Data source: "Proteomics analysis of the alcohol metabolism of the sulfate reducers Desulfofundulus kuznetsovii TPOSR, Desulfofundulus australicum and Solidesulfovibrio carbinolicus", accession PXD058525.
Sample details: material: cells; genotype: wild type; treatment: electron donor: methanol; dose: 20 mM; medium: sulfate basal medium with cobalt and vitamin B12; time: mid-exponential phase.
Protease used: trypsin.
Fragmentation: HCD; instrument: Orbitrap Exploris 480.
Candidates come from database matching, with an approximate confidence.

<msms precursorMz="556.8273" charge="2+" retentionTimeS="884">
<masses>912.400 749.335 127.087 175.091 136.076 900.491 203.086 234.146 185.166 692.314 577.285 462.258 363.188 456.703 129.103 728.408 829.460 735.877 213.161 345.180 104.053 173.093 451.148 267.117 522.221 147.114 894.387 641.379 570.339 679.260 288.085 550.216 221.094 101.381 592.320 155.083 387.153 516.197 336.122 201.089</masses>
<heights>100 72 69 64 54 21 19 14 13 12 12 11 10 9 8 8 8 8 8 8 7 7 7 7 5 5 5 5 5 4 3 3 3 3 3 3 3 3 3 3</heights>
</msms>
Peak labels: {"y5+": 570.339, "y6+": 641.379, "y7+": 728.408, "y8+": 829.460, "y9+": 900.491, "b2+": 213.161, "a2+": 185.166}
Proposed peptides: {"LVATSAAVQPR": 0.90}
Molecular formula: C48H85N15O15
Monoisotopic mass: 1111.6350 Da
Error: +4.6 ppm
Precursor neutral mass: 1111.640 Da
Probable co-eluting peptide: AMYGDDVESK, 2+, precursor 557.74. Ions: y1+ 147.114, b2+ 203.086, y2+ 234.146, y3+ 363.188, y4+ 462.258, y5+ 577.285, y6+ 692.314, y7+ 749.335, y8+ 912.400